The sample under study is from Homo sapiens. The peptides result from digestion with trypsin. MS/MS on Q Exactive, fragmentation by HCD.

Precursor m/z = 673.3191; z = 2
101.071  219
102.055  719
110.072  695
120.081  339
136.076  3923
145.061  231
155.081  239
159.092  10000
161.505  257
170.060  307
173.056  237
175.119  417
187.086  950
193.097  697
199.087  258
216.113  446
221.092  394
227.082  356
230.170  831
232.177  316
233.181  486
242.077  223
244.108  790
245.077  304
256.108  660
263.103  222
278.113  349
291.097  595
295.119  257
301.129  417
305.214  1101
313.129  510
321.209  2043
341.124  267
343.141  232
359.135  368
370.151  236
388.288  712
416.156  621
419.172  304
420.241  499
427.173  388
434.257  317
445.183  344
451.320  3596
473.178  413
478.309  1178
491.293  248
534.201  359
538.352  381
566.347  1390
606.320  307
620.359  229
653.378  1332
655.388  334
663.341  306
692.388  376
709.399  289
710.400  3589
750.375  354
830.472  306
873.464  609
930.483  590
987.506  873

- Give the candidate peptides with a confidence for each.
  DGWGGYGSDK[+304.2071] - 0.99

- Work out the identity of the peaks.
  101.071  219 unknown
102.055  719 unknown
110.072  695 unknown
120.081  339 unknown
136.076  3923 immonium Y
145.061  231 a2
155.081  239 unknown
159.092  10000 immonium W
161.505  257 unknown
170.060  307 unknown
173.056  237 b2
175.119  417 unknown
187.086  950 unknown
193.097  697 internal GY-CO
199.087  258 unknown
216.113  446 internal GW-CO
221.092  394 internal GY
227.082  356 unknown
230.170  831 unknown
232.177  316 unknown
233.181  486 unknown
242.077  223 unknown
244.108  790 internal GW
245.077  304 unknown
256.108  660 unknown
263.103  222 unknown
278.113  349 internal GGY
291.097  595 unknown
295.119  257 unknown
301.129  417 internal GWG
305.214  1101 intact tag
313.129  510 unknown
321.209  2043 unknown
341.124  267 b3-H2O
343.141  232 unknown
359.135  368 b3
370.151  236 unknown
388.288  712 unknown
416.156  621 b4
419.172  304 unknown
420.241  499 unknown
427.173  388 unknown
434.257  317 unknown
445.183  344 a5
451.320  3596 y1
473.178  413 b5
478.309  1178 unknown
491.293  248 unknown
534.201  359 unknown
538.352  381 unknown
566.347  1390 y2
606.320  307 unknown
620.359  229 unknown
653.378  1332 y3
655.388  334 unknown
663.341  306 unknown
692.388  376 y4-H2O
709.399  289 unknown
710.400  3589 y4
750.375  354 unknown
830.472  306 unknown
873.464  609 y5
930.483  590 y6
987.506  873 y7

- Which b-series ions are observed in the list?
  b2, b3, b4 and b5.